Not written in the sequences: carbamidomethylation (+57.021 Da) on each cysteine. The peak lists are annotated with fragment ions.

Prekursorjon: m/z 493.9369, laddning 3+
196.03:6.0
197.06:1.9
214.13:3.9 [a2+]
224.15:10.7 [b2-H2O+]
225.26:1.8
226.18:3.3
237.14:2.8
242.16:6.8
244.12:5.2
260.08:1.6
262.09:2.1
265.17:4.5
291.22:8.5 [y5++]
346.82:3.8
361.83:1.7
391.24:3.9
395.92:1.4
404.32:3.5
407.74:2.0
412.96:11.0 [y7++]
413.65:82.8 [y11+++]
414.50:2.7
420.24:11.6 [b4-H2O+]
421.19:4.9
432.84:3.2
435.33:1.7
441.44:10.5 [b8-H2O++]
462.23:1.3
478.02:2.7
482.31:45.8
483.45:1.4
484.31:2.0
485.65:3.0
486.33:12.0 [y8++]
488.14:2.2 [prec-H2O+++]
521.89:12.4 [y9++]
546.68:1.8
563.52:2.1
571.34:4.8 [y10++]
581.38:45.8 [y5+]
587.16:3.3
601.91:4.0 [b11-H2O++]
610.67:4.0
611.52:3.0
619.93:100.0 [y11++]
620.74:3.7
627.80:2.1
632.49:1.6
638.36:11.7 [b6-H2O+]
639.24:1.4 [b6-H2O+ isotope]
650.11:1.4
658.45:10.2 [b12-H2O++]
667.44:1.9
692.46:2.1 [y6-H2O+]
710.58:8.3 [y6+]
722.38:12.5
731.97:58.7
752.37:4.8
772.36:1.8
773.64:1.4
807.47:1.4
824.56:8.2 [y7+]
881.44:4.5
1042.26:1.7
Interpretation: QLPVAFNEPSHIK - 0.99
Chemical formula: C68H106N18O19 | Calculated mass: 1478.7882 Da | Share of listed intensity explained: 61% | Backbone bonds with an ion: 7 of 12 | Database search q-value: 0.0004 | Protein: Iron-containing alcohol dehydrogenase (FXB42_01820, A0A5D0WWM4) | Location: 225-237 | Measured neutral mass: 1478.789 Da | Residues the ladder does not order: Q1-L2, P9-K13

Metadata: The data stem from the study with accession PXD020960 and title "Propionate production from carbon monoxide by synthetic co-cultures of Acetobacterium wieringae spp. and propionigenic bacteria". The study covers Acetobacterium wieringae and Anaerotignum neopropionicum DSM 3847. Conditions of this sample: strain: Acetobacterium wieringae strain JM + Anaerotignum neopropionicum DSM 3847; material: cell pellet; treatment: carbon monoxide with 20 mM acetate; medium: basal medium with 1 mM formate, 0.1 g/L yeast extract, 20 mM acetate, CO/N2/CO2 (50:30:20) headspace; time: day 4; extract: SDS lysate, in-gel trypsin digest; fraction: gel slice 2. Proteolytic enzyme: trypsin. Fragmentation by CID; spectra measured on LTQ Orbitrap. Expect fragment mass errors of up to 0.5 m/z.